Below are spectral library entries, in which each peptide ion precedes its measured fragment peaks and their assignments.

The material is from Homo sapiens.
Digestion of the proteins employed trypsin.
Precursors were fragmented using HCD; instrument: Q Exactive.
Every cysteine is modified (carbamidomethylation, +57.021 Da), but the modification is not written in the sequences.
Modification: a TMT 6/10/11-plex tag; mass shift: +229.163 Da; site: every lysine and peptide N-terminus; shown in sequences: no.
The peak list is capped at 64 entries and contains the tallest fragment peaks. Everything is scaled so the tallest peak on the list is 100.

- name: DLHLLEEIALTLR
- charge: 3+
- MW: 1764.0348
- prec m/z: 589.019
120.081; 2
158.093; 6 (y1-NH3)
175.119; 24 (y1)
185.129; 6 (int IA)
187.144; 9 (int LT-CO)
197.129; 4 (int LT-H2O)
199.181; 7 (int LL-CO)
215.139; 16 (int LT)
223.156; 3 (int LH-CO)
227.175; 4 (int LL)
230.170; 6 (whole tag)
241.082; 3 (int EE-H2O)
243.134; 10 (int LE)
251.150; 3 (int LH)
259.093; 8 (int EE)
268.166; 6 (int ALT-H2O)
271.177; 7 (y2-NH3)
273.213; 5
276.179; 3
284.176; 61
286.176; 4 (int ALT)
288.203; 5 (y2)
297.673; 5
298.174; 95 (b3²⁺)
314.172; 4 (int EIA)
326.171; 3
340.719; 7
345.198; 49 (b1)
354.166; 6 (int LEE-H2O)
354.716; 32 (b4²⁺)
372.177; 9 (int LEE)
372.224; 5 (y3-NH3)
376.276; 4
381.250; 3
389.251; 8 (y3)
397.262; 4
399.260; 2 (int IALT)
411.258; 10 (b5²⁺)
425.204; 3
430.287; 21 (a2)
443.215; 5 (int EEIA)
457.278; 3
458.282; 100 (b2)
475.780; 15 (b6²⁺)
485.309; 3 (y4-NH3)
502.336; 13 (y4)
526.303; 3
540.301; 12 (b7²⁺)
551.351; 3
556.298; 2
567.346; 24 (a3)
573.373; 35 (y5)
594.338; 4
595.341; 96 (b3)
680.430; 2 (a4)
686.456; 23 (y6)
708.426; 14 (b4)
797.488; 6 (y7-H2O)
815.500; 24 (y7)
821.509; 3 (b5)
926.532; 6 (y8-H2O)
944.542; 36 (y8)
1057.627; 23 (y9)
1170.711; 5 (y10)
Est. probability: 99%

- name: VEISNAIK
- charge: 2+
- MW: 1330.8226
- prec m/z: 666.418
120.081; 2
136.076; 3
167.055; 3
173.150; 3
175.119; 9
176.159; 2
186.153; 6
188.160; 6
225.043; 3
230.170; 100 (whole tag)
233.129; 3
248.181; 14
273.119; 3 (int SNA)
285.009; 3
287.191; 3
288.203; 3
301.244; 19 (a1)
314.675; 3
329.239; 24 (b1)
343.184; 3
355.070; 2
356.694; 9
359.028; 30
365.196; 3
376.276; 50 (y1)
386.261; 3
418.995; 3
430.286; 9 (a2)
433.297; 11
458.281; 45 (b2)
463.287; 3
465.765; 3
479.762; 9
489.360; 15 (y2)
489.788; 3
490.320; 4
515.298; 2
515.798; 7
529.297; 3
543.372; 7 (a3)
560.398; 9 (y3)
571.364; 12 (b3)
629.345; 3
657.906; 7 (precursor-NH3²⁺)
658.401; 8 (b4)
660.427; 3
674.440; 8 (y4)
761.472; 19 (y5)
772.440; 10 (b5)
815.482; 3 (a6)
843.478; 24 (b6)
874.556; 10 (y6)
930.528; 3
956.560; 9 (b7)
958.512; 4
974.585; 3
1003.601; 14 (y7)
1023.598; 2
1102.668; 6
1156.686; 3
1157.676; 3
1158.686; 3
1173.704; 16
1174.707; 23
Est. probability: 99%

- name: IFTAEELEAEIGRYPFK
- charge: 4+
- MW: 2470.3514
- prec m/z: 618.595
120.081; 9 (imm. F)
136.076; 6 (imm. Y)
155.081; 6 (int TA-H2O)
173.092; 12 (int TA)
183.076; 6 (int AE-H2O)
197.104; 11
197.129; 11
201.087; 19 (int AE)
214.130; 5 (int GR)
215.139; 16 (int EL-CO)
225.123; 5 (int EL-H2O)
230.170; 49 (whole tag)
241.082; 12 (int EE-H2O)
243.134; 16 (int EL)
259.092; 12 (int EE)
287.183; 4
310.187; 9
310.702; 6 (y3²⁺)
312.119; 5 (int AEE-H2O)
315.259; 17 (a1)
322.702; 6
327.214; 6 (int IGR)
330.130; 8 (int AEE)
343.254; 39 (b1)
376.276; 35 (y1)
416.235; 5
456.257; 4 (int EIGR)
489.360; 6
490.323; 35 (b2)
498.795; 36 (y6²⁺)
523.344; 17 (y2)
527.294; 7
529.319; 7
547.345; 7
555.337; 48 (y7²⁺)
563.376; 7 (a3)
573.360; 24 (b3-H2O)
591.371; 52 (b3)
604.387; 5
610.854; 5 (y8-H2O²⁺)
620.398; 44 (y3)
634.413; 8 (a4)
644.398; 10 (b4-H2O)
655.377; 69 (y9²⁺)
662.408; 57 (b4)
676.386; 7
710.894; 13 (y10-H2O²⁺)
719.898; 43 (y10²⁺)
763.455; 13 (a5)
776.441; 13 (y11²⁺)
783.461; 20 (y4)
791.451; 81 (b5)
841.465; 5
890.482; 5
892.498; 15 (a6)
920.493; 100 (b6)
955.548; 5
979.556; 8 (y6-NH3)
1033.577; 8 (b7)
1152.621; 7
1154.627; 7
1155.629; 10
1282.665; 7
1284.671; 9
Est. probability: 99%

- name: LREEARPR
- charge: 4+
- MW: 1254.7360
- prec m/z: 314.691
134.076; 4
136.589; 9 (y2²⁺)
140.082; 12
158.092; 10 (y1-NH3)
170.120; 15
175.119; 64 (y1)
211.119; 15
212.139; 4
223.064; 14
225.043; 18
227.388; 4
228.145; 4 (int AR)
229.170; 4
230.170; 66 (whole tag)
247.196; 16
248.181; 32
250.158; 100 (y4²⁺)
250.180; 25 (b2²⁺)
254.161; 5 (y2-H2O)
255.145; 24 (y2-NH3)
266.692; 9
272.171; 87 (y2)
273.211; 4
290.146; 4
299.061; 20
299.929; 31
300.180; 9
300.689; 4
300.704; 26
302.848; 5
305.675; 5 (y5-H2O²⁺)
324.206; 5
328.863; 11 (b6³⁺)
334.868; 4
343.253; 17 (b1)
360.281; 31
361.871; 5
365.226; 54
366.877; 12
367.217; 12
370.195; 14 (y6-H2O²⁺)
370.217; 4 (b4-H2O²⁺)
379.201; 25 (y6²⁺)
379.224; 34 (b4²⁺)
380.747; 10
381.546; 3
384.193; 22
386.552; 10
387.221; 8
388.238; 10
391.739; 4
399.242; 10
400.745; 8
411.246; 5 (y3-NH3)
413.577; 13
423.255; 15
448.738; 11 (y7-NH3²⁺)
482.284; 15 (y4-NH3)
482.329; 12 (b2-NH3)
505.281; 10
575.331; 8
611.372; 4 (b3-NH3)
697.362; 5
740.419; 9 (b4-NH3)
Est. probability: 95%

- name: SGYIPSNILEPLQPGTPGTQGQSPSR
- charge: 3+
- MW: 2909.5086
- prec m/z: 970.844
138.055; 4
155.081; 6 (int PG)
175.119; 6 (y1)
183.149; 25 (int IP-CO)
204.087; 3
211.144; 20 (int IP)
228.171; 7
230.170; 11 (whole tag)
238.119; 4 (int PGT-H2O)
242.150; 5 (int LQ)
243.134; 3 (int LE)
248.180; 5
256.129; 6 (int PGT)
281.124; 13 (int PSN-H2O)
299.135; 13 (int PSN)
317.203; 4 (b1)
339.203; 25 (int PLQ)
359.204; 7 (y3)
366.177; 3
367.161; 3
374.224; 5 (b2)
384.225; 5
412.219; 8 (int IPSN)
446.235; 6 (y4)
465.750; 3
498.747; 3 (y10-H2O²⁺)
507.752; 11 (y10²⁺)
509.293; 12 (a3)
525.304; 3 (int PSNIL)
531.295; 12
537.287; 55 (b3)
569.270; 3 (int PGTQGQ)
622.376; 17 (a4)
631.315; 9 (y6)
635.312; 4 (y13²⁺)
649.370; 5
650.371; 100 (b4)
654.347; 5 (int PSNILE)
690.336; 6 (y14-H2O²⁺)
759.376; 3 (y7)
816.449; 6 (b6-H2O)
834.459; 6 (b6)
860.423; 3 (y8)
917.442; 7 (y9)
920.506; 3 (a7)
930.487; 3 (b7-H2O)
947.499; 3
948.498; 47 (b7)
997.472; 4 (y10-NH3)
1014.497; 44 (y10)
1033.588; 4 (a8)
1061.583; 21 (b8)
1115.542; 3 (y11)
1172.561; 8 (y12)
1174.666; 11 (b9)
1207.590; 3
1225.594; 8
1251.606; 8 (y13-H2O)
1269.619; 92 (y13)
1275.713; 5 (a10)
1303.708; 21 (b10)
1380.656; 5 (y14-NH3)
1397.685; 4 (y14)
1607.809; 17 (y16)
Est. probability: 99%

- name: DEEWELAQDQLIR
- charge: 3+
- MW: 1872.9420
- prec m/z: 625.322
120.081; 5
132.081; 4
136.076; 4
157.134; 3
158.092; 5 (y1-NH3)
159.092; 42 (imm. W)
170.060; 2
175.119; 37 (y1)
183.077; 4
187.087; 8
197.129; 4
200.103; 9 (int AQ)
215.139; 2
226.082; 4
227.066; 5
230.170; 22 (whole tag)
244.093; 15 (int QD)
248.181; 12
271.176; 7 (y2-NH3)
288.204; 14 (y2)
299.102; 4
316.129; 2 (int EW)
345.197; 17 (b1)
355.125; 12
357.177; 6 (int DQL)
363.176; 5
372.151; 6 (int QDQ)
374.703; 4
376.276; 11
377.714; 5 (y6-H2O²⁺)
384.261; 2 (y3-NH3)
395.184; 2
401.287; 11 (y3)
446.245; 10 (a2)
473.330; 6
474.240; 33 (b2)
511.337; 4 (y4-H2O)
512.318; 10 (y4-NH3)
529.346; 51 (y4)
575.288; 27 (a3)
602.279; 5
603.283; 100 (b3)
611.340; 5
627.347; 2 (y5-NH3)
644.373; 30 (y5)
660.305; 4
672.304; 5
745.373; 2
754.421; 5 (y6-H2O)
755.406; 16 (y6-NH3)
761.366; 29 (a4)
772.356; 2
772.430; 43 (y6)
788.358; 3
789.359; 66 (b4)
826.440; 4 (y7-NH3)
843.469; 49 (y7)
890.407; 19 (a5)
917.401; 2
918.405; 89 (b5)
956.553; 20 (y8)
1003.493; 2 (a6)
1031.487; 8 (b6)
1085.592; 4 (y9)
Est. probability: 99%